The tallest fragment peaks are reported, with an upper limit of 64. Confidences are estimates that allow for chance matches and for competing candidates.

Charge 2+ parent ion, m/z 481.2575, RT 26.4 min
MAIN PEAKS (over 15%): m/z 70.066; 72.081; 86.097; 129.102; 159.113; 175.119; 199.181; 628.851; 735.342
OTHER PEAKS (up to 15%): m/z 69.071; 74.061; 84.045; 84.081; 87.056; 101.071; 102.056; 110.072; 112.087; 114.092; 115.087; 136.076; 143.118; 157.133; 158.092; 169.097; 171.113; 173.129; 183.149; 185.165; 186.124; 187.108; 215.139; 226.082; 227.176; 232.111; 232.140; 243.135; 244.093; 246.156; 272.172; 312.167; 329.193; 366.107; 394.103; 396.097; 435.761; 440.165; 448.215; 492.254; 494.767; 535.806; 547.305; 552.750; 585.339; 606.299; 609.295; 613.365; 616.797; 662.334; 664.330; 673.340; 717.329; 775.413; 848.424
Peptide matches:
1) LIENYPGR: 0.99
Mods: none
Calculated monoisotopic mass: 960.5029 Da
Precursor mass error: -2.5 ppm
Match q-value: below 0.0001
Source protein: Haloacid dehalogenase (FRAAL6699, Q0RB66)
Location: 116-123
Neutral mass: 960.500 Da
Order not shown by the fragments: none
Peaks accounted for: P immonium (70.066) | E-H2O immonium (84.045) | L/I immonium (86.097) | N immonium (87.056) | E immonium (102.056) | R-NH3 immonium (112.087) | Y immonium (136.076) | y1-NH3 (158.092) | y1 (175.119) | a2 (199.181) | int. IE-CO (215.139) | int. EN-H2O (226.082) | b2 (227.176) | y2 (232.140) | int. IE (243.135) | int. EN (244.093) | y3-NH3 (312.167) | y3 (329.193) | y4 (492.254) | y5 (606.299) | y6-H2O (717.329) | y6 (735.342) | y7 (848.424)

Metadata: Sampled organism(s): Frankia alni ACN14a. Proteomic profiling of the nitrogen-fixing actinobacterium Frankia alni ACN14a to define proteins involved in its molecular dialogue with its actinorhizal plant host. Sample details: strain: ACN14a. Protease: trypsin. Spectra were acquired on Q Exactive.